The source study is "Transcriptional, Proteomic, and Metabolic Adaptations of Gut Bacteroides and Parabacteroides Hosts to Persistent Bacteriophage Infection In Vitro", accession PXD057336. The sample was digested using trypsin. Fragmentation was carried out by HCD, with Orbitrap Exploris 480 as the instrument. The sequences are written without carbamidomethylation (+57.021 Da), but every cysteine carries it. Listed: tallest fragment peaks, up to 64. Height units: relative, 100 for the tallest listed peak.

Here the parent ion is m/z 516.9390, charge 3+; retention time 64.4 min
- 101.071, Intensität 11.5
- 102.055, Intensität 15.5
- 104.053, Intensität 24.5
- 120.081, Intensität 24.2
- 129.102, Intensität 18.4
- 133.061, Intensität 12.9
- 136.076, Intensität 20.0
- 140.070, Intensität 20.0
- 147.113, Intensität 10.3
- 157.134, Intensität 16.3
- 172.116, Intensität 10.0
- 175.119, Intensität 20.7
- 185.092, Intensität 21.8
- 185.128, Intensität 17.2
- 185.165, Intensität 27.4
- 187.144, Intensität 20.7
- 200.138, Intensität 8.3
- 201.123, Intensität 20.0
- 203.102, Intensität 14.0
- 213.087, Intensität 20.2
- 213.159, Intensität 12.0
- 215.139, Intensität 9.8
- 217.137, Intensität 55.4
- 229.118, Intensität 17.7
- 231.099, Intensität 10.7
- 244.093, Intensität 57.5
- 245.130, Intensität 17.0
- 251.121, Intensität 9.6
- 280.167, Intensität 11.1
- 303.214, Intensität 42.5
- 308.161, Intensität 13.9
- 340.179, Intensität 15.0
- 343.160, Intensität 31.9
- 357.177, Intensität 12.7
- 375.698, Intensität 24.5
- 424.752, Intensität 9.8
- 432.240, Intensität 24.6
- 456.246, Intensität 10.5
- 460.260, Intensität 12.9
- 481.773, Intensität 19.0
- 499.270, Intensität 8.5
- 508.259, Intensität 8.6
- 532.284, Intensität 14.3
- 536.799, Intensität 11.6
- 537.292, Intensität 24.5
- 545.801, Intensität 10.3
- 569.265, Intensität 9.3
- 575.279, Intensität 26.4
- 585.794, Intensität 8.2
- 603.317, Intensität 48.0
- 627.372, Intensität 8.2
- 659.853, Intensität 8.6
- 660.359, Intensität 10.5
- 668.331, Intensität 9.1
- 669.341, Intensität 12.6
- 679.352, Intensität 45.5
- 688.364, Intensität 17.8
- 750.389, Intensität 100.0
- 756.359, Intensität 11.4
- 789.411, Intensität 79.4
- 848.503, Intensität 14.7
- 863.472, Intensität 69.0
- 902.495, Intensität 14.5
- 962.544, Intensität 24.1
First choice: ETIDQVIAFNDKR (0.99)
Modified residues: none
Intensity explained: 64%
Cleavages seen: 10 of 12
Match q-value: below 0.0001
Neutral mass: 1547.795 Da
Stretches of unproven order: E1-T2, N10-D11
Fragment assignments:
- 101.071, Intensität 11.5 <Imm-Q>
- 102.055, Intensität 15.5 <a1>
- 104.053, Intensität 24.5 <?>
- 120.081, Intensität 24.2 <Imm-F>
- 129.102, Intensität 18.4 <?>
- 133.061, Intensität 12.9 <?>
- 136.076, Intensität 20.0 <?>
- 140.070, Intensität 20.0 <?>
- 147.113, Intensität 10.3 <?>
- 157.134, Intensität 16.3 <IA-CO internal>
- 172.116, Intensität 10.0 <?>
- 175.119, Intensität 20.7 <y1>
- 185.092, Intensität 21.8 <?>
- 185.128, Intensität 17.2 <IA internal>
- 185.165, Intensität 27.4 <VI-CO internal>
- 187.144, Intensität 20.7 <TI-CO internal>
- 200.138, Intensität 8.3 <?>
- 201.123, Intensität 20.0 <ID-CO internal>
- 203.102, Intensität 14.0 <a2>
- 213.087, Intensität 20.2 <b2-H2O>
- 213.159, Intensität 12.0 <VI internal>
- 215.139, Intensität 9.8 <TI internal>
- 217.137, Intensität 55.4 <?>
- 229.118, Intensität 17.7 <ID internal>
- 231.099, Intensität 10.7 <b2>
- 244.093, Intensität 57.5 <DQ internal>
- 245.130, Intensität 17.0 <?>
- 251.121, Intensität 9.6 <?>
- 280.167, Intensität 11.1 <?>
- 303.214, Intensität 42.5 <y2>
- 308.161, Intensität 13.9 <?>
- 340.179, Intensität 15.0 <y5^2>
- 343.160, Intensität 31.9 <DQV internal>
- 357.177, Intensität 12.7 <IDQ internal>
- 375.698, Intensität 24.5 <y6^2>
- 424.752, Intensität 9.8 <?>
- 432.240, Intensität 24.6 <y7^2>
- 456.246, Intensität 10.5 <IDQV internal>
- 460.260, Intensität 12.9 <?>
- 481.773, Intensität 19.0 <y8^2>
- 499.270, Intensität 8.5 <?>
- 508.259, Intensität 8.6 <?>
- 532.284, Intensität 14.3 <y4>
- 536.799, Intensität 11.6 <y9-H2O^2>
- 537.292, Intensität 24.5 <y9-NH3^2>
- 545.801, Intensität 10.3 <y9^2>
- 569.265, Intensität 9.3 <?>
- 575.279, Intensität 26.4 <?>
- 585.794, Intensität 8.2 <?>
- 603.317, Intensität 48.0 <y10^2>
- 627.372, Intensität 8.2 <?>
- 659.853, Intensität 8.6 <y11^2>
- 660.359, Intensität 10.5 <y11^2 13C>
- 668.331, Intensität 9.1 <b6-H2O>
- 669.341, Intensität 12.6 <?>
- 679.352, Intensität 45.5 <y5>
- 688.364, Intensität 17.8 <?>
- 750.389, Intensität 100.0 <y6>
- 756.359, Intensität 11.4 <?>
- 789.411, Intensität 79.4 <?>
- 848.503, Intensität 14.7 <?>
- 863.472, Intensität 69.0 <y7>
- 902.495, Intensität 14.5 <?>
- 962.544, Intensität 24.1 <y8>